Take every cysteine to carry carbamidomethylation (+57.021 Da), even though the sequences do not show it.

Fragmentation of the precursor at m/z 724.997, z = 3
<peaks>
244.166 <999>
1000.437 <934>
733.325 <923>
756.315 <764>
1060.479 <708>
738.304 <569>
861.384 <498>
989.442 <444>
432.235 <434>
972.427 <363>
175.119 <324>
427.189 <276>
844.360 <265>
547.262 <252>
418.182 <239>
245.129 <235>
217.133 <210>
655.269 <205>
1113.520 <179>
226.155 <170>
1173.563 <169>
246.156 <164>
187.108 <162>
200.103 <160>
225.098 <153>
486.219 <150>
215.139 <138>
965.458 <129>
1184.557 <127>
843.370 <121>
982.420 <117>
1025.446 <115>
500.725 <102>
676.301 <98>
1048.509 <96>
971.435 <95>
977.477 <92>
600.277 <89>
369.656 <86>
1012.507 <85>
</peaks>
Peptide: HSVTDDTPFIAQQGEDWAR (prob. 90%)
PTMs: none; Intensity explained: 80%; Bonds covered: 14 of 18; Source protein: Cytochrome P450 family protein (MXAN_1743, Q1DBI0); Residues: 98-116; Species: Myxococcus xanthus; Neutral mass: 2171.969 Da; Residues whose order the peaks leave open: H1-S2, V3-D6
Interpreted peaks:
| m/z | ion |
|---|---|
| 1000.437 | b9 |
| 733.325 | y6 |
| 756.315 | b7 |
| 1060.479 | y9 |
| 738.304 | b7-H2O |
| 861.384 | y7 |
| 989.442 | y8 |
| 432.235 | y3 |
| 175.119 | y1 |
| 427.189 | b8++ |
| 844.360 | y7-NH3 |
| 547.262 | y4 |
| 418.182 | b8-H2O++ |
| 245.129 | int. PF |
| 217.133 | int. PF-CO |
| 655.269 | b6 |
| 1113.520 | b10 |
| 1173.563 | y10 |
| 246.156 | y2 |
| 187.108 | int. SV |
| 200.103 | int. AQ |
| 225.098 | b2 |
| 486.219 | y8-H2O++ |
| 1184.557 | b11 |
| 843.370 | y7-H2O |
| 982.420 | b9-H2O |
| 500.725 | b9++ |
| 676.301 | y5 |
| 971.435 | y8-H2O |
| 369.656 | b7-H2O++ |

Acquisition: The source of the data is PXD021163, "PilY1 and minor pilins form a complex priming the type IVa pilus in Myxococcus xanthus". Sampled organism(s): Myxococcus xanthus DK 1622. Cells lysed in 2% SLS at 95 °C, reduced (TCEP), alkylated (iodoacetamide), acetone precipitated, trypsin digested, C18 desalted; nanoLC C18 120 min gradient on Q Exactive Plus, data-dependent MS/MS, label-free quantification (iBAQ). Sample conditions: strain: DK1622 derivative. Proteins were digested with trypsin.